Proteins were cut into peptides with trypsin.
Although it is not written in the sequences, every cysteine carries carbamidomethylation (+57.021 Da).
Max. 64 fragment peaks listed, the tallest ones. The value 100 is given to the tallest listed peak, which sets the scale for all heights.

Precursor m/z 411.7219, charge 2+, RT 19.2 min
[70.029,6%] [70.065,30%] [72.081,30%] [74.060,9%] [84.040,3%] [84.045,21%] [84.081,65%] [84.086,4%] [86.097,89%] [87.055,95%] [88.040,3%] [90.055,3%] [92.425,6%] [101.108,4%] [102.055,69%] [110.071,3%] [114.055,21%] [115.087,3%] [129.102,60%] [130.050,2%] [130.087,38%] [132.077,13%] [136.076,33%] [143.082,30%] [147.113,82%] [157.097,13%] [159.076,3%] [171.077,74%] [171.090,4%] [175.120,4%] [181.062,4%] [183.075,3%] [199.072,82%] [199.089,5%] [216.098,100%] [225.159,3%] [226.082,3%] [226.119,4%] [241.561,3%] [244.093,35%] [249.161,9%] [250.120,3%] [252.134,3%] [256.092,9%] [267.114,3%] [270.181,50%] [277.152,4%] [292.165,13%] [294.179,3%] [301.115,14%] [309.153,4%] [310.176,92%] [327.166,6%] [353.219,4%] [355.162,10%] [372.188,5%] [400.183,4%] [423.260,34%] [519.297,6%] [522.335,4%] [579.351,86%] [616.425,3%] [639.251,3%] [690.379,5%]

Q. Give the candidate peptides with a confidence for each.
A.
#1 NEGVLYK, very high

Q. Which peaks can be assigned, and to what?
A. y1 at 147.11, y2 at 310.18, y3 at 423.26, y4 at 522.34, y5 at 579.35, b2 at 244.09, b3 at 301.12, b4 at 400.18, y1-H2O at 129.10, y1-NH3 at 130.09, y2-H2O at 292.17, y6-H2O at 690.38, b2-H2O at 226.08, a1 at 87.06, a2 at 216.10, a4 at 372.19, internal GV at 157.10, internal GVL at 270.18, imm V at 72.08, imm E-H2O at 84.05, imm K-NH3 at 84.08, imm L/I at 86.10, imm K at 101.11, imm E at 102.06, imm Y at 136.08

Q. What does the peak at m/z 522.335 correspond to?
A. The annotation at m/z 522.335 is y4, which stands for the last 4 residues (VLYK), charge 1+.

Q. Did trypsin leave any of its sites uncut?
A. No.